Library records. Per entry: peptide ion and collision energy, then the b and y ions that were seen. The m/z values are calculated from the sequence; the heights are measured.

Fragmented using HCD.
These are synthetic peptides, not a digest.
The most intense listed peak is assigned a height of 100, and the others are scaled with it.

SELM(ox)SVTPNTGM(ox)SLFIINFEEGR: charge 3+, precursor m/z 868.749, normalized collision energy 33
175.119 (24%)(y1) 181.095 (3%)(y3^2) 217.082 (24%)(b2) 232.140 (18%)(y2) 330.166 (25%)(b3)
361.183 (18%)(y3) 477.201 (21%)(b4) 490.226 (17%)(y4) 564.233 (5%)(b5) 637.294 (19%)(y5)
663.302 (11%)(b6) 751.337 (77%)(y6) 764.349 (12%)(b7) 864.421 (93%)(y7) 920.949 (10%)(y16^2)
977.505 (72%)(y8) 1076.493 (7%)(b10) 1124.573 (100%)(y9) 1133.514 (7%)(b11) 1237.658 (15%)(y10)
1324.690 (30%)(y11)

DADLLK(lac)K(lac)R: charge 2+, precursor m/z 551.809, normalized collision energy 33
175.119 (63%)(y1) 187.071 (40%)(b2) 302.098 (74%)(b3) 344.721 (5%)(y4^2) 375.235 (33%)(y2)
415.182 (11%)(b4) 528.266 (2%)(b5) 575.351 (86%)(y3) 688.435 (100%)(y4) 728.383 (2%)(b6)
801.519 (36%)(y5) 916.546 (39%)(y6)

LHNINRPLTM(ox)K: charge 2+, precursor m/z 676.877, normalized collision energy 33
251.150 (100%)(b2) 365.193 (28%)(b3) 620.335 (40%)(y10^2) 875.477 (25%)(y7) 1102.604 (54%)(y9)

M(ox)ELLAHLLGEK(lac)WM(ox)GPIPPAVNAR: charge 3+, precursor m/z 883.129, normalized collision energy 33
175.119 (11%)(y1) 277.085 (6%)(b2) 314.182 (8%)(y6^2) 360.199 (4%)(y3) 362.709 (40%)(y7^2)
390.169 (7%)(b3) 459.267 (5%)(y4) 530.305 (4%)(y5) 627.357 (18%)(y6) 662.352 (5%)(b11^2)
662.845 (5%)(y12^2) 711.349 (8%)(b6) 724.410 (100%)(y7) 824.433 (9%)(b7) 828.910 (2%)(b13^2)
837.494 (5%)(y8) 857.421 (3%)(b14^2) 934.547 (27%)(y9) 937.518 (11%)(b8) 991.568 (53%)(y10)
994.539 (3%)(b9) 1123.582 (11%)(b10) 1138.604 (8%)(y11) 1323.698 (15%)(b11) 1324.683 (15%)(y12)
1713.834 (3%)(b14)

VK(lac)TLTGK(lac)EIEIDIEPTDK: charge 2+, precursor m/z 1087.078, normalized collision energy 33
147.113 (4%)(y1) 262.140 (11%)(y2) 300.192 (52%)(b2) 363.187 (8%)(y3) 401.239 (43%)(b3)
460.240 (100%)(y4) 514.324 (4%)(b4) 589.283 (22%)(y5) 615.371 (4%)(b5) 672.393 (3%)(b6)
702.367 (21%)(y6) 817.394 (29%)(y7) 872.509 (3%)(b7) 930.478 (17%)(y8) 1001.551 (3%)(b8)
1059.520 (22%)(y9) 1114.635 (1%)(b9) 1172.604 (20%)(y10) 1243.678 (1%)(b10) 1301.647 (16%)(y11)
1471.789 (1%)(b12) 1501.763 (7%)(y12) 1558.785 (23%)(y13) 1659.832 (17%)(y14) 1772.916 (5%)(y15)
1873.964 (7%)(y16)

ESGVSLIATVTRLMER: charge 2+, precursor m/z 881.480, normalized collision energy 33
175.119 (34%)(y1) 217.082 (6%)(b2) 274.103 (5%)(b3) 373.172 (9%)(b4) 757.409 (20%)(b8)
957.525 (32%)(b10) 1058.573 (100%)(b11)

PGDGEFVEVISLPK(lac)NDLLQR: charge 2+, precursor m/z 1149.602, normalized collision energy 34
155.081 (4%)(b2) 175.119 (13%)(y1) 270.108 (24%)(b3) 303.178 (5%)(y2) 327.130 (14%)(b4)
416.262 (5%)(y3) 456.173 (41%)(b5) 529.346 (32%)(y4) 603.241 (33%)(b6) 644.373 (4%)(y5)
702.309 (19%)(b7) 758.416 (5%)(y6) 831.352 (39%)(b8) 930.420 (24%)(b9) 958.532 (4%)(y7)
1043.504 (8%)(b10) 1055.584 (100%)(y8) 1130.536 (4%)(b11) 1168.668 (21%)(y9) 1255.700 (77%)(y10)
1368.785 (52%)(y11) 1467.853 (29%)(y12) 1596.896 (36%)(y13) 1695.964 (15%)(y14) 1843.032 (7%)(y15)

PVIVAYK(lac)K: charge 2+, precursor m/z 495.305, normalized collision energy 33
147.113 (58%)(y1) 197.128 (100%)(b2) 310.213 (21%)(b3) 347.229 (59%)(y2) 409.281 (4%)(b4)
480.318 (3%)(b5) 510.292 (37%)(y3) 581.329 (54%)(y4) 680.398 (42%)(y5) 793.482 (68%)(y6)
892.550 (22%)(y7)

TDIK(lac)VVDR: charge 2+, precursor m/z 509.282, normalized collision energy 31
175.119 (38%)(y1) 217.082 (48%)(b2) 290.146 (13%)(y2) 330.166 (6%)(b3) 344.703 (6%)(y5^2)
389.214 (34%)(y3) 401.245 (27%)(y6^2) 458.759 (1%)(y7^2) 488.283 (84%)(y4) 530.282 (6%)(b4)
629.350 (2%)(b5) 688.399 (100%)(y5) 728.419 (1%)(b6) 801.483 (39%)(y6) 843.446 (1%)(b7)
916.510 (13%)(y7)

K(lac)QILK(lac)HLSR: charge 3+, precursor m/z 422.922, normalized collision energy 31
175.119 (48%)(y1) 256.651 (27%)(y4^2) 262.151 (45%)(y2) 329.182 (34%)(b2) 356.709 (7%)(y5^2)
375.235 (100%)(y3) 378.237 (8%)(b5^2) 413.251 (16%)(y6^2) 442.266 (12%)(b3) 446.766 (8%)(b6^2)
469.793 (26%)(y7^2) 512.294 (68%)(y4) 555.350 (8%)(b4) 712.410 (32%)(y5) 755.466 (4%)(b5)
825.494 (33%)(y6)

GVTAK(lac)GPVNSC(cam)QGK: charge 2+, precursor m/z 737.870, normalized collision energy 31
147.113 (8%)(y1) 157.097 (55%)(b2) 204.134 (24%)(y2) 258.145 (67%)(b3) 329.182 (40%)(b4)
332.193 (12%)(y3) 473.724 (16%)(y9^2) 529.298 (21%)(b5) 573.782 (1%)(y10^2) 586.320 (11%)(b6)
683.372 (2%)(b7) 782.441 (2%)(b8) 896.484 (1%)(b9) 946.441 (100%)(y9) 983.516 (2%)(b10)
1143.546 (1%)(b11) 1217.594 (1%)(y11)

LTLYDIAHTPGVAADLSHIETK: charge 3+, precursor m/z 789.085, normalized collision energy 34
147.113 (16%)(y1) 215.139 (48%)(b2) 248.160 (19%)(y2) 314.177 (10%)(y5^2) 328.223 (4%)(b3)
377.203 (10%)(y3) 414.235 (6%)(y7^2) 471.748 (3%)(y8^2) 490.287 (17%)(y4) 491.286 (5%)(b4)
507.267 (2%)(y9^2) 542.785 (8%)(y10^2) 563.301 (6%)(b10^2) 591.811 (3%)(b11^2) 606.313 (4%)(b5)
627.346 (20%)(y5) 669.357 (12%)(y13^2) 714.378 (30%)(y6) 719.880 (5%)(y14^2) 790.435 (3%)(b7)
823.928 (4%)(y16^2) 827.462 (23%)(y7) 880.471 (2%)(y17^2) 927.493 (6%)(b8) 937.984 (8%)(y18^2)
938.484 (49%)(b18^2) 942.489 (22%)(y8) 1013.526 (25%)(y9) 1019.516 (15%)(y19^2) 1028.541 (16%)(b9)
1076.058 (11%)(y20^2) 1084.563 (34%)(y10) 1126.582 (6%)(y21^2) 1182.615 (11%)(b11) 1183.632 (10%)(y11)
1240.653 (12%)(y12) 1281.684 (4%)(b12) 1337.706 (100%)(y13) 1438.754 (22%)(y14) 1538.785 (3%)(b15)
1575.812 (5%)(y15) 1646.850 (4%)(y16)

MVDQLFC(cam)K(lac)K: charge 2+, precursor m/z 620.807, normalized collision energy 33
147.113 (70%)(y1) 231.116 (90%)(b2) 346.143 (27%)(b3) 347.229 (100%)(y2) 474.202 (15%)(b4)
1010.498 (11%)(y7)